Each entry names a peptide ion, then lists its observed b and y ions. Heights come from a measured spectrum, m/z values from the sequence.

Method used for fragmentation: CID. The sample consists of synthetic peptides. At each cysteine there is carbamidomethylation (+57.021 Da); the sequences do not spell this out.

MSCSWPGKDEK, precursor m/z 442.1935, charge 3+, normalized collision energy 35
147.113 / 3 (y1)
219.080 / 5 (b2)
276.155 / 18 (y2)
288.653 / 1 (y5++)
337.179 / 4 (y6++)
379.110 / 2 (b3)
391.182 / 2 (y3)
430.219 / 34 (y7++)
466.142 / 2 (b4)
467.699 / 2 (b8++)
473.735 / 6 (y8++)
519.277 / 2 (y4)
525.213 / 45 (b9++)
553.750 / 28 (y9++)
576.299 / 3 (y5)
589.734 / 11 (b10++)
597.266 / 100 (y10++)
652.222 / 2 (b5)
673.352 / 6 (y6)

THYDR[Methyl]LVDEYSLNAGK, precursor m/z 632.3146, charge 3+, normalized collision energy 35
195.111 / 3 (y4++)
239.114 / 10 (b2)
389.214 / 1 (y4)
400.706 / 5 (b6++)
402.177 / 2 (b3)
450.240 / 10 (b7++)
498.735 / 1 (y9++)
502.298 / 2 (y5)
507.754 / 10 (b8++)
517.204 / 1 (b4)
572.275 / 9 (b9++)
589.330 / 8 (y6)
653.807 / 5 (b10++)
689.870 / 5 (y12++)
697.323 / 4 (b11++)
747.383 / 9 (y13++)
752.394 / 5 (y7)
753.865 / 2 (b12++)
810.886 / 3 (b13++)
828.915 / 100 (y14++)
846.405 / 3 (b14++)
874.916 / 2 (b15++)
881.436 / 7 (y8)
899.473 / 2 (b7)
996.463 / 9 (y9)
1014.500 / 1 (b8)

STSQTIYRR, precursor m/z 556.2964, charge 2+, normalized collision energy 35
175.119 / 52 (y1)
189.087 / 19 (b2)
304.187 / 6 (y4++)
331.220 / 10 (y2)
354.711 / 10 (y5++)
404.178 / 3 (b4)
418.741 / 19 (y6++)
462.257 / 74 (y7++)
469.241 / 13 (b8++)
494.283 / 32 (y3)
505.225 / 16 (b5)
512.780 / 26 (y8++)
607.367 / 16 (y4)
618.309 / 6 (b6)
708.415 / 19 (y5)
836.474 / 3 (y6)
923.506 / 6 (y7)
937.474 / 100 (b8)

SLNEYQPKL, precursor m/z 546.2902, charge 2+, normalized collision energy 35
201.123 / 20 (b2)
260.197 / 5 (y2)
315.166 / 4 (b3)
357.250 / 100 (y3)
444.209 / 18 (b4)
446.232 / 38 (y7++)
480.743 / 5 (b8++)
485.308 / 19 (y4)
502.774 / 3 (y8++)
607.272 / 16 (b5)
648.372 / 37 (y5)
735.331 / 57 (b6)
777.414 / 21 (y6)
832.384 / 3 (b7)
891.457 / 91 (y7)
960.479 / 4 (b8)